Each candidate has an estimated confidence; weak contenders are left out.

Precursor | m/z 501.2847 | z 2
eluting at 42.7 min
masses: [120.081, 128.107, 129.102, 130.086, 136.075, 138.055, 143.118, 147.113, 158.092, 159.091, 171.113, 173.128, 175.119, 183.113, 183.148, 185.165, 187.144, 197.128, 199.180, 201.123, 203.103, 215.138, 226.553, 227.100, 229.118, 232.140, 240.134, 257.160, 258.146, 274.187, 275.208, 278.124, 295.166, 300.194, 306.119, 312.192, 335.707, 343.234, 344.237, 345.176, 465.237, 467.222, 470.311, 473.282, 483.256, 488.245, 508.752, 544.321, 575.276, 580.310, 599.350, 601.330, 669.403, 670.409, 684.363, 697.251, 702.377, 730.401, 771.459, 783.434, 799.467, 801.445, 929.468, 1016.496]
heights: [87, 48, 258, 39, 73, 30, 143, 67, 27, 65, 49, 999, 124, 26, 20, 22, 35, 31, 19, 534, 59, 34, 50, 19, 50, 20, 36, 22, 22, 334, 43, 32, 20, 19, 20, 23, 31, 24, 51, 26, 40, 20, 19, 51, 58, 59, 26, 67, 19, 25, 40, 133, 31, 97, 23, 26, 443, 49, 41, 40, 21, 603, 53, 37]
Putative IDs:
* SIVTLREPS 99%
Modifications: none | Monoisotopic mass: 1000.5553 Da | Cleavages seen: 5 of 8 | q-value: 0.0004 | Species: Fervidobacterium pennivorans
Peak labels: 173.128 (a2), 183.113 (b2-H2O), 187.144 (int TL-CO), 197.128 (int TL-H2O), 201.123 (b2), 203.103 (y2), 215.138 (int TL), 227.100 (int EP), 300.194 (b3), 470.311 (int VTLR), 488.245 (y4), 601.330 (y5), 684.363 (y6-H2O), 702.377 (y6), 783.434 (y7-H2O), 799.467 (b7), 801.445 (y7)

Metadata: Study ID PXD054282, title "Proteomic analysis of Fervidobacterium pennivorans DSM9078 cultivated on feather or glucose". The sample was prepared from Fervidobacterium pennivorans DSM 9078. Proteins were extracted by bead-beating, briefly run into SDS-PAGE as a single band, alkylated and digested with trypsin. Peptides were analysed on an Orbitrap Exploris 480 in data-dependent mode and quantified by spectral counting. Sample conditions: strain: DSM 9078; genome: CP003260. Digestion of the proteins employed trypsin. Run on Orbitrap Exploris 480.